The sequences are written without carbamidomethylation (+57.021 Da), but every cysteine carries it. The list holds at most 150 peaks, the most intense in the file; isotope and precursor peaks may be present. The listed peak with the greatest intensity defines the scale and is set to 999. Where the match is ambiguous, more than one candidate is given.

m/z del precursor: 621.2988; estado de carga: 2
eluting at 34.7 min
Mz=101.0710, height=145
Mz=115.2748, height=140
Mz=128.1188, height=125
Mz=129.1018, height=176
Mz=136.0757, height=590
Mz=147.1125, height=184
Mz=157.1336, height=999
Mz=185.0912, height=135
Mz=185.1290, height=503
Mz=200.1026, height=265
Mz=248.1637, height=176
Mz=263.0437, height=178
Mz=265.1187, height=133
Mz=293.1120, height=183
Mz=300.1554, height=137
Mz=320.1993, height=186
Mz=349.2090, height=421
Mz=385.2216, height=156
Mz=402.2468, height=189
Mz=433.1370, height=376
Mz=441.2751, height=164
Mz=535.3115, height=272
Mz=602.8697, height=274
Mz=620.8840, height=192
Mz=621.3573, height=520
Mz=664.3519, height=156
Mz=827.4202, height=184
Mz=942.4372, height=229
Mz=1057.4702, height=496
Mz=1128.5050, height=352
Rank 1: LADDYESVTTK [confident]
Elemental formula: C53H84N12O22
Calculated monoisotopic mass: 1240.5823 Da
Error: +0.6 ppm
Share of listed intensity explained: 63%
Bonds covered: 9 of 10
Source protein: Probable cytosol aminopeptidase (pepA, A0A191W6A9)
Position in protein: 210-220
Species: Vibrio anguillarum
Measured neutral mass: 1240.583 Da
Stretches of unproven order: S7-V8
What each peak is: 129.1018 -> y1-18, 136.0757 -> Imm-Y, 147.1125 -> y1, 157.1336 -> a2, 185.1290 -> b2, 248.1637 -> y2, 265.1187 -> internal-YE-28, 293.1120 -> internal-YE, 300.1554 -> b3, 349.2090 -> y3, 535.3115 -> y5, 664.3519 -> y6, 827.4202 -> y7, 942.4372 -> y8, 1057.4702 -> y9, 1128.5050 -> y10

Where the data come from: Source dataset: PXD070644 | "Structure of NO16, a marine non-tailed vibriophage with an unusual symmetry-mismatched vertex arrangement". The study's record names Vibrio anguillarum and Elsinorevirus NO16. Sample details: strain: NO16; material: purified virions; extract: S-Trap trypsin digestion; genome: MH730557. The digesting enzyme was trypsin. Instrument: Orbitrap Exploris 240; fragmentation: HCD.